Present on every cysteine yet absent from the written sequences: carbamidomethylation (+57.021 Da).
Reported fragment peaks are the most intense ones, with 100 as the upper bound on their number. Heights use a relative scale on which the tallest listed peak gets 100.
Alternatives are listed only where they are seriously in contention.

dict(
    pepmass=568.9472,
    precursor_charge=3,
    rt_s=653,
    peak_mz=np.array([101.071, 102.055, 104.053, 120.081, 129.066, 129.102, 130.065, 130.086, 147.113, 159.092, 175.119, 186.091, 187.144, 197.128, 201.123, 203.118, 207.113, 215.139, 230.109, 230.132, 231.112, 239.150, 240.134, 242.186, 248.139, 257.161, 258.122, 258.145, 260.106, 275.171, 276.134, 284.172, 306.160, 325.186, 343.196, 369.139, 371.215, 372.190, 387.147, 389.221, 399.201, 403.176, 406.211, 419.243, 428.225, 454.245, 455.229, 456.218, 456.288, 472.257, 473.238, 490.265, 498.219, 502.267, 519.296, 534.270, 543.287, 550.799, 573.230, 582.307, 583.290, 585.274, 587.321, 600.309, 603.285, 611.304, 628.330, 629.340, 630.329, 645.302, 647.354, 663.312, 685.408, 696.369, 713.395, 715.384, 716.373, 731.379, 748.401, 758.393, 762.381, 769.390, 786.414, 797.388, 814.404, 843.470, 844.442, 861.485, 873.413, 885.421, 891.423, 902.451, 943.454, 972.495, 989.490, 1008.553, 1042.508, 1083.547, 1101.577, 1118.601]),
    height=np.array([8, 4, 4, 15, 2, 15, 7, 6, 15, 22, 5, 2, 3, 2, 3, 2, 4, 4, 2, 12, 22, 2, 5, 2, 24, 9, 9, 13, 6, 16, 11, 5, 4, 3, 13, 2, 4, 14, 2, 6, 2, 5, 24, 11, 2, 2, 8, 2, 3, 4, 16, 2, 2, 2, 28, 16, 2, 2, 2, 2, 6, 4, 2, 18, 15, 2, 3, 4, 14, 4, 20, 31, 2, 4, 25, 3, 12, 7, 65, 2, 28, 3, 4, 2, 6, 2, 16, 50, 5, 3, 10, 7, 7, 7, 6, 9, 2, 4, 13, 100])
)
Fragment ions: 663.312 (y5), 762.381 (y6), 159.092 (immonium W), 534.270 (y4), 603.285 (y9²⁺), 419.243 (y3), 891.423 (y7), 101.071 (immonium Q), 943.454 (b7), 814.404 (b6), 175.119 (y1), 873.413 (y7-H2O), 102.055 (immonium E), 306.160 (y2), 645.302 (y5-H2O), 104.053 (immonium M), 786.414 (a6), 628.330 (b5), 611.304 (b5-NH3), 242.186 (b2), 797.388 (b6-NH3)
Call: LKEEQWEVEDLMR
Probability correct: 99%
Runners-up: nothing close
Chemical formula: C74H117N19O25S; Theoretical neutral mass: 1703.8189 Da; Precursor error: +0.5 ppm; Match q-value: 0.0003; Observed mass: 1703.820 Da; Order not fixed by the main ion series: L1-K2

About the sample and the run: Digestion protease: trypsin. These spectra were measured on Orbitrap Fusion Lumos.